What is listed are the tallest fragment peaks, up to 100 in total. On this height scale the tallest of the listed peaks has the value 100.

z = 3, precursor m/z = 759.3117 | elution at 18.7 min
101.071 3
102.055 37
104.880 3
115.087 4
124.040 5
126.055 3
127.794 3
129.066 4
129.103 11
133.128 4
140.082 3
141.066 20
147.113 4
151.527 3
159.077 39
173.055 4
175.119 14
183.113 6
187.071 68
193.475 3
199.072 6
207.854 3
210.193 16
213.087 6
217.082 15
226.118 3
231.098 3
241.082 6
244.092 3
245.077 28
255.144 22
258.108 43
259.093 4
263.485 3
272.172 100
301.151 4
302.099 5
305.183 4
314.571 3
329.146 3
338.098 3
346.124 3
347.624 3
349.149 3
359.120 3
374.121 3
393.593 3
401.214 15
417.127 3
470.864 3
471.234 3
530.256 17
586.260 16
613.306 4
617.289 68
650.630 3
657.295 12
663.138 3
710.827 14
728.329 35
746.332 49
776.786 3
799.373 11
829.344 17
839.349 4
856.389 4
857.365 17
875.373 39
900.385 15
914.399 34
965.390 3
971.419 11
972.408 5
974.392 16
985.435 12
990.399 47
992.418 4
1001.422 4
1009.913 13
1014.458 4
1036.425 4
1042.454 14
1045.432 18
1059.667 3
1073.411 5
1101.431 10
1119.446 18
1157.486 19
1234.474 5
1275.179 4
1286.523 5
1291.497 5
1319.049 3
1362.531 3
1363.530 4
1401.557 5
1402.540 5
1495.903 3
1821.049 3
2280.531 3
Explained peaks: {"y1": 175.119, "y2": 272.172, "y3": 401.214, "y4": 530.256, "y5": 617.289, "y6": 746.332, "y7": 875.373, "y8": 990.399, "y9": 1119.446, "y10": 1234.474, "y11": 1291.497, "y12": 1362.531, "y18 2+": 974.392, "y19 2+": 1009.913, "y20 2+": 1045.432, "b2": 187.071, "b3": 258.108, "b4": 329.146, "b7": 613.306, "b8": 728.329, "b9": 799.373, "b10": 914.399, "b11": 985.435, "b12": 1042.454, "b13": 1157.486, "b14": 1286.523, "b15": 1401.557, "y2-NH3": 255.144, "y7-H2O": 857.365, "y9-H2O": 1101.431, "y18-H2O 2+": 965.390, "y20-H2O 2+": 1036.425, "a2": 159.077, "a4": 301.151, "a12": 1014.458, "internal-AG-CO": 101.071, "internal-AG": 129.066, "internal-GD": 173.055, "internal-ES-H2O": 199.072, "internal-ES": 217.082, "internal-EE-CO": 231.098, "internal-EE-H2O": 241.082, "internal-DAG": 244.092, "internal-DE": 245.077, "internal-EE": 259.093, "internal-DAD": 302.099, "internal-EES": 346.124, "internal-DAGD": 359.120, "internal-EDE": 374.121, "internal-GDED": 417.127, "imm E": 102.055, "y12 13C": 1363.530}
Possible peptides:
- GEAAGARDADAGDEDEESEEPR (prob. 99%)
PTMs: none | Elemental formula: C87H134N28O44 | Calculated monoisotopic mass: 2274.9109 Da | Error: +1.1 ppm | Matched intensity: 77% | Bonds covered: 18 of 21 | Taxon: Homo sapiens

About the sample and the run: Sample from Homo sapiens. The sample: material: T lymphocyte nuclei; extract: TiO2 phosphopeptide enrichment; silac mix: resting vs IL-2 stimulated 5 min. Ion dissociation was performed by HCD.